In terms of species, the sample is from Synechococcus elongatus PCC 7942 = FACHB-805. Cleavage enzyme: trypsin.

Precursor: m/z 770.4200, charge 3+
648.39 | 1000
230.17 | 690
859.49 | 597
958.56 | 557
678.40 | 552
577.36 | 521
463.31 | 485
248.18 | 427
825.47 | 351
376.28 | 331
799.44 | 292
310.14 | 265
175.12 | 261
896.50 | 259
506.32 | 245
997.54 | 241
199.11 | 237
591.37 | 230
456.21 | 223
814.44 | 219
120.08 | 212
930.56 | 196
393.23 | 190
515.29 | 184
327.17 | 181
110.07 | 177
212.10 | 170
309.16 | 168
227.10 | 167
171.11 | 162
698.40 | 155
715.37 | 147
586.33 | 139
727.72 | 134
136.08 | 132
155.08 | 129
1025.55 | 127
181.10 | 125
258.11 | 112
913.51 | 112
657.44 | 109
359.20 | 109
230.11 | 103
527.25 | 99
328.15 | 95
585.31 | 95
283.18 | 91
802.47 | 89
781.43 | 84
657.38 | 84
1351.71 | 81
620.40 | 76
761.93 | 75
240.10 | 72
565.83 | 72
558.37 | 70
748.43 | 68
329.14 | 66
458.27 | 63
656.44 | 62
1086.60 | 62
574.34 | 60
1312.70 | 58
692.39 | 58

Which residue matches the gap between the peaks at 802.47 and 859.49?
Observed 57.02, residue mass 57.02, matched to glycine (G).

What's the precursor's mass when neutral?
Subtract 1.00728 from the m/z and multiply the result by 3: 2308.238 Da.

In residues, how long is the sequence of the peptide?
Residues: 18.

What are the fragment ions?
Imm-F = 120.08; Imm-Y = 136.08; int. PG = 155.08; int. PT-28 = 171.11; int. PT-18 = 181.10; int. PT = 199.11; int. PGG = 212.10; int. TQ = 230.11; intact tag = 230.17; int. QE-18 = 240.10; int. QE = 258.11; int. PTQ-18 = 309.16; int. PTQ = 327.17; int. QEA = 329.14; y1 = 376.28; b1 = 393.23; int. PTQE = 456.21; y2 = 463.31; b2 = 506.32; int. PTQEA = 527.25; y3-17 = 574.34; b3 = 577.36; y3 = 591.37; a4 = 620.40; b4 = 648.39; y4 = 678.40; b6 = 802.47; y5 = 825.47; b7 = 859.49; y6 = 896.50; a8 = 930.56; b8 = 958.56; y7 = 1025.55; y10 = 1351.71

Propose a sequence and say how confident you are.
[TMT6plex]-YLAAPGGVPTQEAFSQSK[TMT6plex]
Match probability: 0.99